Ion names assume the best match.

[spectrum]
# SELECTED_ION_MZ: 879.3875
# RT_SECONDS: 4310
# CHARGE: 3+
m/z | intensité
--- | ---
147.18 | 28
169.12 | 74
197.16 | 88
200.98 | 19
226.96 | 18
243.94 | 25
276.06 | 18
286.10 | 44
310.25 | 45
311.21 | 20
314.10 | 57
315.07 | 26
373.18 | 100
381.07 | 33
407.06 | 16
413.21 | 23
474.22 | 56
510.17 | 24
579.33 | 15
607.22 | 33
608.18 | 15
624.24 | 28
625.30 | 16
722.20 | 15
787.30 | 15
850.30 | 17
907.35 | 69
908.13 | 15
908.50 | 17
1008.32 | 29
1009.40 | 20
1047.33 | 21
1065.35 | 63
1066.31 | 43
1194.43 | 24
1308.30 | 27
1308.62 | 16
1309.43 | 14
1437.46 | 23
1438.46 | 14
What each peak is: 147.18 y1 +K, 276.06 y2 +E, 373.18 y3 +P, 474.22 y4 +T, 850.30 y7 +C(cam)TD, 907.35 y8 +G, 1008.32 y9 +T, 1065.35 y10 +G, 1194.43 y11 +E, 1308.62 y12 +N, 1437.46 y13 +E, 200.98 b2 +C(pyrocam)G, 314.10 b3 +L, 413.21 b4 +V, 510.17 b5 +P, 1047.33 y10-18, 286.10 a3, 722.20 b7 or b13^2, 1009.40 y9+i, 1066.31 y10+i, 1309.43 y12+i, 1438.46 y13+i
Leading candidate: C(pyrocam)GLVPVLAENYENEGTGC(cam)TDTPEK (fair, 75%)
Precursor neutral mass: 2635.141 Da

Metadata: Cleavage enzyme: trypsin. Fragmentation was carried out by HCD. MS2 resolution: low (0.5 m/z tolerance).